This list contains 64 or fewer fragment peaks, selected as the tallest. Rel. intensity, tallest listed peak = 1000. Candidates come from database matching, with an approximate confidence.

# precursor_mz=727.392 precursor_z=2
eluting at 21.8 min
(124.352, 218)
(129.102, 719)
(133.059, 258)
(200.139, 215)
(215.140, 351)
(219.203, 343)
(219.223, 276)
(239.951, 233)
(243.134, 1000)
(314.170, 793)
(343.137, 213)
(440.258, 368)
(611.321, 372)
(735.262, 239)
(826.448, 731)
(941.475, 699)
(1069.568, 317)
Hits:
1) LEAAKDSKGNPAPR, 0.99
Intensity explained: 66%; Bond coverage: 7 of 13; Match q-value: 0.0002
Assigned peaks:
mz,ion
200.139,int(AK)
215.140,a2
243.134,b2
314.170,b3
440.258,y4
611.321,y6
826.448,y8
941.475,y9
1069.568,y10

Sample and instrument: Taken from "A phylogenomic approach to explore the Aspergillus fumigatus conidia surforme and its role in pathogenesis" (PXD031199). Recorded for this sample: material: conidial surface peptides (trypsin shaving); medium: potato dextrose agar. The peptides result from digestion with trypsin. Acquisition was done on Q Exactive HF.